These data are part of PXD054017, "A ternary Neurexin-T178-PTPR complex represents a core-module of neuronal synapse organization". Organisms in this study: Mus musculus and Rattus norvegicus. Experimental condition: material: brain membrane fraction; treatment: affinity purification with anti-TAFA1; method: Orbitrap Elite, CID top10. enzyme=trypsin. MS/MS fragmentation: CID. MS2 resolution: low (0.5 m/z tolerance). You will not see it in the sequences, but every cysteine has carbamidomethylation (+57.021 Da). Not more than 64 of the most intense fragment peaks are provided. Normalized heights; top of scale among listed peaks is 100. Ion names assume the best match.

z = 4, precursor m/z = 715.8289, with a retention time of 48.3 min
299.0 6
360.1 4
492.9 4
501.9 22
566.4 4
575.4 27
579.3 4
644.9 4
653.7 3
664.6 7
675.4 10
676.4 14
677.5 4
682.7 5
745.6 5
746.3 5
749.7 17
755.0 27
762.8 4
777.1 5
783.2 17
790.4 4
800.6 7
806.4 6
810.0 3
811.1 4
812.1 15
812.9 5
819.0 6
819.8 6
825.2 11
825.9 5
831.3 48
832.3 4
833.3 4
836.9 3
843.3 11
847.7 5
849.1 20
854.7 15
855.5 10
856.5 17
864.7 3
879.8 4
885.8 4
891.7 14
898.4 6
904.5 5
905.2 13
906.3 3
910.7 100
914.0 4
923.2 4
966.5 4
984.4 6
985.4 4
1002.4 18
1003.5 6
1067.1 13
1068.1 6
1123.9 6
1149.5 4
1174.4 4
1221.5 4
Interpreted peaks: y6 675.4; y7 790.4; y8 905.2; y9 1002.4; y9(2+) 501.9; y10 1149.5; y10(2+) 575.4; y13(2+) 755.0; y15(2+) 854.7; y17(2+) 966.5; y19(2+) 1067.1; y20(3+) 749.7; y23(3+) 825.2; y24(3+) 849.1; y25(3+) 891.7; y26(3+) 910.7; b17(2+) 856.5; y9-H2O 984.4; y8 isotope 906.3; y9 isotope 1003.5
Likeliest peptide: MGQAGST[Dehydrated]ISNSHAQPFDFPDDSQNAKK - 0.25; or MGQAGS[Dehydrated]TISNSHAQPFDFPDDSQNAKK - 0.20; or MGQAGSTIS[Dehydrated]NSHAQPFDFPDDSQNAKK - 0.15; or MGQAGSTISNS[Dehydrated]HAQPFDFPDDSQNAKK - 0.15; or anything else - 0.25
Positional isomers that this scan does not fully resolve.
Precursor neutral mass: 2859.286 Da